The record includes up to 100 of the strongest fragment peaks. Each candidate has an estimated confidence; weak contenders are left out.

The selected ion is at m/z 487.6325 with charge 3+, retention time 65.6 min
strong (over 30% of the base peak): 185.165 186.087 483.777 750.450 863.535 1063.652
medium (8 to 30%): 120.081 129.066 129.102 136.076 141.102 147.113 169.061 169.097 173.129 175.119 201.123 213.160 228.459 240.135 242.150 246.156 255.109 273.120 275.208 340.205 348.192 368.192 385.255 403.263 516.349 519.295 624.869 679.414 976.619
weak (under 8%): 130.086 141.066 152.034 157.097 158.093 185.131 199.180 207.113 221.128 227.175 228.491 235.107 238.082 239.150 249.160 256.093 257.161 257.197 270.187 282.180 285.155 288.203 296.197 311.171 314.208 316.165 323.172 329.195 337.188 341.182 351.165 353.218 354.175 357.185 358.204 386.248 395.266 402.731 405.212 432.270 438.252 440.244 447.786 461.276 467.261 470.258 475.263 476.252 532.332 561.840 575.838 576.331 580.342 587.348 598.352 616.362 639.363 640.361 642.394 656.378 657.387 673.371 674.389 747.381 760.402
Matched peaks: y1-H2O (129.102), y1-NH3 (130.086), Y immonium (136.076), y1 (147.113), VG internal (157.097), GQ-CO internal (158.093), SI-CO internal (173.129), a2 (185.165), GQ internal (186.087), II-CO internal (199.180), SI internal (201.123), AY-CO internal (207.113), b2 (213.160), II internal (227.175), AY internal (235.107), LQ internal (242.150), GQS-H2O internal (255.109), QK internal (257.161), y2-H2O (257.197), GQS internal (273.120), y2 (275.208), VGQ internal (285.155), SII-H2O internal (296.197), SII internal (314.208), IAY internal (348.192), y3-H2O (385.255), y3 (403.263), YLQ internal (405.212), y7++ (432.270), IIAY internal (461.276), b5-H2O (467.261), AYLQ internal (476.252), y4 (516.349), y9++ (532.332), b6-H2O (580.342), y10-H2O++ (587.348), b6 (598.352), y11-NH3++ (616.362), y11++ (624.869), y5 (679.414), y6 (750.450), y7 (863.535), y8 (976.619), y9 (1063.652)
First choice: LVGQSIIAYLQKK 0.99
PTMs: none; Molecular formula: C68H117N17O18; Matched intensity: 62%; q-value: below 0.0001; Protein: Coatomer subunit alpha (COPA, P53621); Protein positions: 620-632; Protein's organism: Homo sapiens; Residues the ladder does not order: L1-V2, G3-Q4

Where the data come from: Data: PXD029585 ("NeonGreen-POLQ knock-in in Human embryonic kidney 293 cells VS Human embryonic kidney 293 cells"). The specimen is from Homo sapiens. Experimental condition: strain: HEK-293T; material: nuclear extract; extract: mNeonGreen-Trap immunoprecipitation. The protease here was trypsin. MS/MS on Orbitrap Exploris 480, fragmentation by HCD.